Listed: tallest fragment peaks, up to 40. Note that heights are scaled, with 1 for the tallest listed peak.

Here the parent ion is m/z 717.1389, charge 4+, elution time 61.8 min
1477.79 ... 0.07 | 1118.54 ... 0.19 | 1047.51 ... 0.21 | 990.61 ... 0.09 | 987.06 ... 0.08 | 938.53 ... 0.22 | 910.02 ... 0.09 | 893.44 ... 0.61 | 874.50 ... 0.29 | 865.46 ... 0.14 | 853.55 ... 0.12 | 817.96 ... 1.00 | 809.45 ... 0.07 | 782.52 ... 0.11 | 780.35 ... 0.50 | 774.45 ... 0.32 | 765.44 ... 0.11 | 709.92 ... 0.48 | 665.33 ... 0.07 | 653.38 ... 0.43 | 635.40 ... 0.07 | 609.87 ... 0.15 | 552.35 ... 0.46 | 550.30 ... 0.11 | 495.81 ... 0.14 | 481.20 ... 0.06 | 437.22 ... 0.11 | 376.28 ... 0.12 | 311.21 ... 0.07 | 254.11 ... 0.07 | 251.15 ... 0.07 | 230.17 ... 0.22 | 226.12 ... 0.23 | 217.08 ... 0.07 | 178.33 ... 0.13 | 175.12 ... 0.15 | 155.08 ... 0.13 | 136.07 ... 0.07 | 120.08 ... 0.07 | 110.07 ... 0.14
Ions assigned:
- immonium H, 110.07
- int PG, 155.08
- y1, 175.12
- int SE, 217.08
- int PGA, 226.12
- whole tag, 230.17
- int HL, 251.15
- b4, 437.22
- int HLDD, 481.20
- y6^2, 495.81
- b5, 550.30
- y7^2, 552.35
- y8^2, 609.87
- y9^2, 653.38
- b6, 665.33
- y10^2, 709.92
- y11-H2O^2, 765.44
- y11^2, 774.45
- b7, 780.35
- y4, 782.52
- y12-NH3^2, 809.45
- y12^2, 817.96
- y5, 853.55
- y13^2, 874.50
- b8, 893.44
- y14^2, 910.02
- y15^2, 938.53
- y16^2, 987.06
- y6, 990.61
- b10, 1047.51
- b11, 1118.54
Match: AVEHLDDLPGALSELSDLHAHK[+229.1629]LR (prob. 0.99)
Molecular formula: C123[13C]4H206N35[15N]O39; Protein match: Hemoglobin subunit alpha (HBA, P01966); Organism: Bos taurus; Stretches of unproven order: A1-H4, H21-L23

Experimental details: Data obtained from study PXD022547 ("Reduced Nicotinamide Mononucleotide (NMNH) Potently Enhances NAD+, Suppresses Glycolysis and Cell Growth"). This sample is of Homo sapiens origin. The protease used was trypsin. Instrument and fragmentation method: Orbitrap Fusion Lumos, HCD.